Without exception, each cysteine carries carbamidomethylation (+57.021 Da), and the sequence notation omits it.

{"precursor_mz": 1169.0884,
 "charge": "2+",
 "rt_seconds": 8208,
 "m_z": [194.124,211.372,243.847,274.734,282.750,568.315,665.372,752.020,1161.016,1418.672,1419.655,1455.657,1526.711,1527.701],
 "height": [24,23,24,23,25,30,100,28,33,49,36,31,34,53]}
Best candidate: LSLSPISLAESWEDGSPPPQAR - 60%
Precursor neutral mass: 2336.162 Da
Identified fragments: 568.315 [y5], 665.372 [y6], 1455.657 [y13], 1526.711 [y14], 1527.701 [y14+i]

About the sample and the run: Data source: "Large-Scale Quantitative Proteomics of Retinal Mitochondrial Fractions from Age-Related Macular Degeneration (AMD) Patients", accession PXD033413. Origin (species): Homo sapiens. Experimental condition: material: retinal pigment epithelium, organelle-enriched fraction; clinical group: no AMD (Minnesota Grading System stage 1). Enzyme: trypsin. Instrument used: Orbitrap Fusion Lumos.